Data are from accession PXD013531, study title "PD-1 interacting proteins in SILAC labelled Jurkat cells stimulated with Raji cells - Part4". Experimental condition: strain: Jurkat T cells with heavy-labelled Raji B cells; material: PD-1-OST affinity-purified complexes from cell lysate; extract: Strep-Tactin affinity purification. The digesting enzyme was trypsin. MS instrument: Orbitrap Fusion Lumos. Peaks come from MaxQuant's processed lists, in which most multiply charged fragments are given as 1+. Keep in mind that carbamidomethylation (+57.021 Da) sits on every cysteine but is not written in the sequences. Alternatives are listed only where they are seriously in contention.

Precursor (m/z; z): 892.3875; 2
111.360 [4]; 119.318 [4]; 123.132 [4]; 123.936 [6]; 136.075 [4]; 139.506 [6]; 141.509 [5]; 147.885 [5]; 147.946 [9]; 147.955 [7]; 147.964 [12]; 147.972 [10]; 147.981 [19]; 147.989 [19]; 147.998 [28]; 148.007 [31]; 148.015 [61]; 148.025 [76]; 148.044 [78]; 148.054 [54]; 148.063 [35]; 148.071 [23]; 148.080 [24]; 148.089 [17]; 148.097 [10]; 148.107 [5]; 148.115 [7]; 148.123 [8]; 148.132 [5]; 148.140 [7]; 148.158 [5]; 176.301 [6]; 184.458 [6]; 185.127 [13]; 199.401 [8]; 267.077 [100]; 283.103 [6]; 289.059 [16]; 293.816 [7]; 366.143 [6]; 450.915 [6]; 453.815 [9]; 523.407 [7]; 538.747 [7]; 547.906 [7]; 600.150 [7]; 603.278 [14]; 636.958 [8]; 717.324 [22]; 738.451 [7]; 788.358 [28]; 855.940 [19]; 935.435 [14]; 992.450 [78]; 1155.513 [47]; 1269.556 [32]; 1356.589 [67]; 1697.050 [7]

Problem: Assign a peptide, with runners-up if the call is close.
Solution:
1) GNAGQSNYGFANSAMER(+10) - 99%

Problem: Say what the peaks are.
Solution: Imm-Y (136.075), y1 (185.127), b4-17 (283.103), y5 (603.278), y6 (717.324), y7 (788.358), y8 (935.435), y9 (992.450), y10 (1155.513), y11 (1269.556), y12 (1356.589)

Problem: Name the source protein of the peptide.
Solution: Fatty acid synthase (FASN, P49327), residues 2027 to 2043.

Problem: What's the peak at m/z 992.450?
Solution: The m/z 992.450 peak is y9, meaning the last 9 residues (GFANSAMER), charge 1+.

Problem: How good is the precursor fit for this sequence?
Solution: Theoretical m/z = 892.3882, thus error = -0.8 ppm.